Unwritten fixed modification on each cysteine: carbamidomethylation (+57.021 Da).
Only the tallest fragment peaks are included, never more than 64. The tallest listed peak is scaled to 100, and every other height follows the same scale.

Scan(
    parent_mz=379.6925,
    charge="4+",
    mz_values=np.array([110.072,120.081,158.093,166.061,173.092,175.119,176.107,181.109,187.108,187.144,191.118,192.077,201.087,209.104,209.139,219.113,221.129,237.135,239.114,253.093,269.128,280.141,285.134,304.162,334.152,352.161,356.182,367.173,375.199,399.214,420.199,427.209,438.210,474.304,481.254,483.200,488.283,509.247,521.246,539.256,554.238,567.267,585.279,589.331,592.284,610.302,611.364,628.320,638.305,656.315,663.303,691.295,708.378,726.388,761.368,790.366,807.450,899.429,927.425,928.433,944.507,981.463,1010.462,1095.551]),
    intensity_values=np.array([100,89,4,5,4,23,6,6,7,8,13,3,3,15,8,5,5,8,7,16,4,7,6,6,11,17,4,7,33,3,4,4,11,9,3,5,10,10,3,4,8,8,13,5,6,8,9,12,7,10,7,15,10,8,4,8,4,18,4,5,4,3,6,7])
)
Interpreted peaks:
| m/z | ion |
|---|---|
| 175.119 | y1 |
| 304.162 | y2 |
| 375.199 | y3 |
| 488.283 | y4 |
| 589.331 | y5 |
| 726.388 | y6 |
| 253.093 | b2 |
| 352.161 | b3 |
| 483.200 | b4 |
| 554.238 | b5 |
| 691.295 | b6 |
| 790.366 | b7 |
| 927.425 | b8 |
| 158.093 | y1-NH3 |
| 708.378 | y6-H2O |
| 807.450 | y7-H2O |
| 944.507 | y8-H2O |
| 334.152 | b3-H2O |
| 1010.462 | b9-H2O |
| 663.303 | a6 |
| 899.429 | a8 |
| 173.092 | internal-AE-CO |
| 181.109 | internal-AH-CO |
| 201.087 | internal-AE |
| 209.104 | internal-AH |
| 209.139 | internal-HV-CO |
| 237.135 | internal-HV |
| 239.114 | internal-HT |
| 110.072 | imm. H |
| 928.433 | b8 isotope |
Interpretation: HDVMAHVHTLAER [99%]
Formula: C64H102N22O19S
Mass error: -0.2 ppm
Explained intensity: 55%
Bond coverage: 11 of 12
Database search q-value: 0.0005

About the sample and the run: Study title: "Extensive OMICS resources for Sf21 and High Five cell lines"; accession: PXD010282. The study covers Spodoptera frugiperda and Trichoplusia ni. Proteolysis was carried out with trypsin. Peaks come from MaxQuant's processed lists, in which most multiply charged fragments are given as 1+.